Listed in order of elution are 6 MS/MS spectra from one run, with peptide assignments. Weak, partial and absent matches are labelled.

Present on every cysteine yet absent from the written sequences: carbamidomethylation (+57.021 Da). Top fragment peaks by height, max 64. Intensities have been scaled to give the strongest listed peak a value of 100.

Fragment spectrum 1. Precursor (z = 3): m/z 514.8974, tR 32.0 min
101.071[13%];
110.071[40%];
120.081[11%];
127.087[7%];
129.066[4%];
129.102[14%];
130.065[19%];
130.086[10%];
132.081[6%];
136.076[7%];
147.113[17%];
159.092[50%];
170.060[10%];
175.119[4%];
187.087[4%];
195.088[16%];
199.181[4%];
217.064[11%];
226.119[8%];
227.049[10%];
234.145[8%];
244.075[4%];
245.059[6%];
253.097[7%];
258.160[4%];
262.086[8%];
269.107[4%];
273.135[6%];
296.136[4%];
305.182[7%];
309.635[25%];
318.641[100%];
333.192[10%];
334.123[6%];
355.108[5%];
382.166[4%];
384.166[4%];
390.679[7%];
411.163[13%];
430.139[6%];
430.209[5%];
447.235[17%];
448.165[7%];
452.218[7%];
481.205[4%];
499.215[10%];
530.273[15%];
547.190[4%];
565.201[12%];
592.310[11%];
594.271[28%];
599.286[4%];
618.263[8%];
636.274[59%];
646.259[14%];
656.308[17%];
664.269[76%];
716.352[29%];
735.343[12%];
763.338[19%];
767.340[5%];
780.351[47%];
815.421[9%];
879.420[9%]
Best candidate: HGTDD[Dehydrated]GVVWM[Oxidation]NWK [leaning, 80%]; else HGTD[Dehydrated]DGVVWM[Oxidation]NWK [doubtful, 5%]
Same sequence; the site is what is uncertain.
Observed mass: 1541.670 Da
Peaks accounted for, taking the likeliest candidate: 110.07 imm. H | 129.10 y_1-H2O | 130.09 y_1-NH3 | 147.11 y_1 | 159.09 imm. W | 195.09 b_2 | 262.09 int. M[Oxidation]N | 296.14 b_3 | 333.19 y_2 | 334.12 int. WM[Oxidation] | 390.68 y_5(2+) | 411.16 b_4 | 430.21 y_3-NH3 | 447.24 y_3 | 448.17 int. WM[Oxidation]N | 530.27 y_4-CH4SO | 547.19 b_6-H2O | 565.20 b_6 | 594.27 y_4 | 636.27 a_7 | 646.26 b_7-H2O | 664.27 b_7 | 716.35 y_5-CH4SO | 735.34 a_8 | 763.34 b_8 | 780.35 y_5 | 815.42 y_6-CH4SO | 879.42 y_6

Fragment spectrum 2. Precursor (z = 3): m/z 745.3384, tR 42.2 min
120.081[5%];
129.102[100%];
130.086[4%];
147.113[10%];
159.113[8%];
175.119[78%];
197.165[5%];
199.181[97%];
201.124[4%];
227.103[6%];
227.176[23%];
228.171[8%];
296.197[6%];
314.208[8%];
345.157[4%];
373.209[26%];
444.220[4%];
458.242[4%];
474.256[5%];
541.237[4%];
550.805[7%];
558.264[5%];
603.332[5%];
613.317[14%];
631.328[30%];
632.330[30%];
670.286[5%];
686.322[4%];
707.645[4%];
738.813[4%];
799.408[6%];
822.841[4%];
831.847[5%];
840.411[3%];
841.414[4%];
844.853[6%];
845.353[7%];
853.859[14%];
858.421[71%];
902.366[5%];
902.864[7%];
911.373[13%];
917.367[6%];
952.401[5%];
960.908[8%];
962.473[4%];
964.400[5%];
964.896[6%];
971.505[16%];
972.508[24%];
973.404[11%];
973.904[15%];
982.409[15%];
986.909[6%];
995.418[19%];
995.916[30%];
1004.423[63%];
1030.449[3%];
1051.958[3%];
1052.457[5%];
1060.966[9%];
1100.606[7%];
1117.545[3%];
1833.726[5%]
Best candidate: LISVDTEQSNFYLQNGPDR with a calcium ion in place of two protons (+37.947 Da); the site is not settled [fairly confident, 90%]
Observed mass: 2232.993 Da
Peaks accounted for: 120.08 imm. F | 175.12 y_1 | 199.18 a_2 | 201.12 int. IS | 227.18 b_2 | 296.20 b_3-H2O | 314.21 b_3 | 444.22 y_4 | 541.24 y_5-NH3 | 558.26 y_5 | 686.32 y_6 | 707.65 y_18(3+) | 799.41 y_7 | 844.85 y_14-H2O(2+) | 845.35 y_14-NH3(2+) | 853.86 y_14(2+) | 902.37 y_15-H2O(2+) | 902.86 y_15-NH3(2+) | 911.37 y_15(2+) | 952.40 y_16-NH3(2+) | 960.91 y_16(2+) | 962.47 y_8 | 995.42 y_17-H2O(2+) | 995.92 y_17-NH3(2+) | 1004.42 y_17(2+) | 1051.96 y_18-H2O(2+) | 1052.46 y_18-NH3(2+) | 1060.97 y_18(2+)

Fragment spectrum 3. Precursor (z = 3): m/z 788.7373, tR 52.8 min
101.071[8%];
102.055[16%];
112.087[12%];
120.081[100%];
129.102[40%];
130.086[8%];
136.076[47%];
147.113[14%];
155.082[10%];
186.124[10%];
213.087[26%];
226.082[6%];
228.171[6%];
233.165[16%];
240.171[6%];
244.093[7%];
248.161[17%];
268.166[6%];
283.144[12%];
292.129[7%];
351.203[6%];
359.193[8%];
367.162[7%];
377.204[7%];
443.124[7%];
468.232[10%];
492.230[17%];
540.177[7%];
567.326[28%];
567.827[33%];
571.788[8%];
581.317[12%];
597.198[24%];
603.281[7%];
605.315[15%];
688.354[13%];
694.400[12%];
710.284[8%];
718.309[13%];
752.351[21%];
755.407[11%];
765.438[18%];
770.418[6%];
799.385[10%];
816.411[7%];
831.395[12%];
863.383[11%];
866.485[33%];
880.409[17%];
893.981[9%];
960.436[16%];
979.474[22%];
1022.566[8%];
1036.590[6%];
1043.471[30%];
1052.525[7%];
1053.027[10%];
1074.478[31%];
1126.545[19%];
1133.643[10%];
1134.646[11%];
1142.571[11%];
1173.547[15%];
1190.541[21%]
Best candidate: LFDSDPITVVLPEEVSKDNPK with a sodium ion in place of a proton (+21.982 Da) (unlocalised) [tentative, 40%]
Observed mass: 2363.190 Da
Peaks accounted for: 102.06 imm. E | 120.08 imm. F | 129.10 y_1-H2O | 130.09 y_1-NH3 | 147.11 y_1 | 233.17 a_2 | 571.79 y_10(2+) | 1052.53 y_19(2+) | 1053.03 y_19(2+)+i | 1142.57 y_10

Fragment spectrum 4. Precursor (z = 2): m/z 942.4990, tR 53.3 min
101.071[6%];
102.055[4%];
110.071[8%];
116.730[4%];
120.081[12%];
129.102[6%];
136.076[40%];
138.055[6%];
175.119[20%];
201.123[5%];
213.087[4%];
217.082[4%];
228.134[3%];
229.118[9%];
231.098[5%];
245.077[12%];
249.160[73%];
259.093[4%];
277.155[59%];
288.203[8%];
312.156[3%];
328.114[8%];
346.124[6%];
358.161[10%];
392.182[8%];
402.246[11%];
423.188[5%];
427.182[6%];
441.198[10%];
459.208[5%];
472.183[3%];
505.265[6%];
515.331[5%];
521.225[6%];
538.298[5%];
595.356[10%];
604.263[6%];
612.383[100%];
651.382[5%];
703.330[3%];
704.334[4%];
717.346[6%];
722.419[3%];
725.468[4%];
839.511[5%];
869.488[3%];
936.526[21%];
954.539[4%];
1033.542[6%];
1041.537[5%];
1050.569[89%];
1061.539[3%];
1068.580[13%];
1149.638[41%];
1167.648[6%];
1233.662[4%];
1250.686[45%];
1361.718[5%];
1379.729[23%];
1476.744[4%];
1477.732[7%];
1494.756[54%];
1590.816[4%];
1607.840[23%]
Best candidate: LYIDETVND[Dehydrated]NIPLNLR [fairly confident, 90%]
Mods: dehydration on D9 | Calculated monoisotopic mass: 1882.9789 Da | Observed mass: 1882.983 Da
Peaks accounted for: 102.06 imm. E | 136.08 imm. Y | 175.12 y_1 | 201.12 int. TV | 213.09 int. ET-H2O | 217.08 int. DE-CO | 228.13 int. NI | 229.12 int. ID | 231.10 int. ET | 245.08 int. DE | 249.16 a_2 | 277.16 b_2 | 288.20 y_2 | 328.11 int. DET-H2O | 346.12 int. DET | 358.16 int. IDE | 392.18 int. YID | 402.25 y_3 | 459.21 int. IDET | 505.27 b_4 | 515.33 y_4 | 521.23 int. YIDE | 595.36 y_5-NH3 | 612.38 y_5 | 717.35 b_6-H2O | 725.47 y_6 | 839.51 y_7 | 936.53 y_8 | 1033.54 y_9-NH3 | 1050.57 y_9 | 1149.64 y_10 | 1233.66 y_11-NH3 | 1250.69 y_11 | 1361.72 y_12-H2O | 1379.73 y_12 | 1476.74 y_13-H2O | 1477.73 y_13-NH3 | 1494.76 y_13 | 1590.82 y_14-NH3 | 1607.84 y_14

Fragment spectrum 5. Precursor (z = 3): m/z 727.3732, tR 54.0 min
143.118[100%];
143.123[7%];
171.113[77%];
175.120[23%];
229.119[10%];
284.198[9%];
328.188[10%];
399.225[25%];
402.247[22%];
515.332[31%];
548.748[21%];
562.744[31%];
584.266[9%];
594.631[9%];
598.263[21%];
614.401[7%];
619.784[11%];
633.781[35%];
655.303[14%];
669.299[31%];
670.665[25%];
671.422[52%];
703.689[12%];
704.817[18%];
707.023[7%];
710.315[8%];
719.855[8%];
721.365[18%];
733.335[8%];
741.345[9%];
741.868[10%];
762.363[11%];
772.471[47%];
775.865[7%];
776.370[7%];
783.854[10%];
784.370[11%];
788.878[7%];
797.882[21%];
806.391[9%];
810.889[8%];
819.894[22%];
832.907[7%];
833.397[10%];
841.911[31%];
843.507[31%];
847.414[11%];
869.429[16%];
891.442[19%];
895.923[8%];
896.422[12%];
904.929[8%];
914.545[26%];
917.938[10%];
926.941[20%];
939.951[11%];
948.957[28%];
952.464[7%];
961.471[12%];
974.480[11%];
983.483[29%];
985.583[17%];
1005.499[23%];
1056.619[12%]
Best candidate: AVLDVAETGTEAAAATGVIGGIR plus a potassium ion in place of a proton (+37.956 Da), site not determined [fairly confident, 90%]
Observed mass: 2179.098 Da
Peaks accounted for: 143.12 a_2 | 171.11 b_2 | 175.12 y_1 | 229.12 int. LD | 284.20 b_3 | 328.19 int. VLD | 399.23 b_4 | 402.25 y_4 | 515.33 y_5 | 614.40 y_6 | 671.42 y_7 | 703.69 y_22(3+) | 721.37 prec-H2O(3+) | 741.87 y_16(2+) | 772.47 y_8 | 797.88 y_17-NH3(2+) | 806.39 y_17(2+) | 832.91 y_18-H2O(2+) | 833.40 y_18-NH3(2+) | 841.91 y_18(2+) | 843.51 y_9 | 891.44 y_19(2+) | 914.55 y_10 | 939.95 y_20-H2O(2+) | 948.96 y_20(2+) | 985.58 y_11 | 1005.50 y_21(2+) | 1056.62 y_12

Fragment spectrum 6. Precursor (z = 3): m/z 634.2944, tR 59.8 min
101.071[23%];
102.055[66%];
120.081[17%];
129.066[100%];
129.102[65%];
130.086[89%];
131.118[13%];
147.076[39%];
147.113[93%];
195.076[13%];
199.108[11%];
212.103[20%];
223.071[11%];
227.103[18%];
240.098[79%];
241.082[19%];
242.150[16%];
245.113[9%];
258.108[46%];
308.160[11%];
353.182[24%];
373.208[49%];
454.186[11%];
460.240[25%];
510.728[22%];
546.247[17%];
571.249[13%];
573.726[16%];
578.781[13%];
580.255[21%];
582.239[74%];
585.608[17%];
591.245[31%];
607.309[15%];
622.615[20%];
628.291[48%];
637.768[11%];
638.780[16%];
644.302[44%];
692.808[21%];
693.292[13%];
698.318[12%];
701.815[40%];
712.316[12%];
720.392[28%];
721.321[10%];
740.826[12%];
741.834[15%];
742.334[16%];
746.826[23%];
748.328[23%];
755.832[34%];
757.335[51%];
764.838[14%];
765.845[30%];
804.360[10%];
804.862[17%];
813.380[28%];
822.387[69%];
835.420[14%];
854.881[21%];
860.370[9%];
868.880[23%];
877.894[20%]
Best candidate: not identified
Observed mass: 1899.861 Da

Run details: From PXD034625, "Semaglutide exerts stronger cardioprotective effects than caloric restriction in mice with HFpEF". Sample species: Mus musculus. Aged female mice were fed a high-fat diet with angiotensin II infusion to model HFpEF, then treated with semaglutide, vehicle or pair feeding, and compared with chow controls. Left ventricle and plasma proteomes were measured. Sample conditions: material: blood plasma. Protein digestion was performed with trypsin. Precursors were fragmented using HCD.